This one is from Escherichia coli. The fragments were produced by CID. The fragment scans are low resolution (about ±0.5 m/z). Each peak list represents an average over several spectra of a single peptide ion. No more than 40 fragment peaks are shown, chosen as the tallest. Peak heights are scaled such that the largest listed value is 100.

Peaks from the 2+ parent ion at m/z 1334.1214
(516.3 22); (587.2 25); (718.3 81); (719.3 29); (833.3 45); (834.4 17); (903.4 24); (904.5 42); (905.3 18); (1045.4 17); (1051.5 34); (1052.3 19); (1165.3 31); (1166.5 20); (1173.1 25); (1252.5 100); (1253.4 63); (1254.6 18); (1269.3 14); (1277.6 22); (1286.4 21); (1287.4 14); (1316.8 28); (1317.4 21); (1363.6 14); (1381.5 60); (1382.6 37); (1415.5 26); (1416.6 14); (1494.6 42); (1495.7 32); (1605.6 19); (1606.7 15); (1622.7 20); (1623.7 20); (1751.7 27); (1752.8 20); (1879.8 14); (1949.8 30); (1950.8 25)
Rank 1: LPLGDEYQEQLESNFADMANIGGR
Assignment confidence: very high, 99%
Other contenders: none found
Calculated monoisotopic mass: 2666.2282 Da | Protein's organism: Escherichia coli
Explained peaks:
- 516.3: y5+
- 587.2: y6+
- 718.3: y7+
- 719.3: y7+ 13C
- 833.3: y8+
- 834.4: y8+ 13C
- 904.5: y9+
- 1045.4: b9+
- 1051.5: y10+
- 1052.3: y10+ 13C
- 1165.3: y11+
- 1166.5: y11+ 13C
- 1252.5: y12+
- 1253.4: y12+ 13C
- 1277.6: y23++
- 1286.4: b11+
- 1287.4: b11+ 13C
- 1363.6: y13-H2O+
- 1381.5: y13+
- 1382.6: y13+ 13C
- 1415.5: b12+
- 1416.6: b12+ 13C
- 1494.6: y14+
- 1495.7: y14+ 13C
- 1605.6: y15-NH3+
- 1606.7: y15-NH3+ 13C
- 1622.7: y15+
- 1623.7: y15+ 13C
- 1751.7: y16+
- 1752.8: y16+ 13C
- 1879.8: y17+
- 1949.8: b17+
- 1950.8: b17+ 13C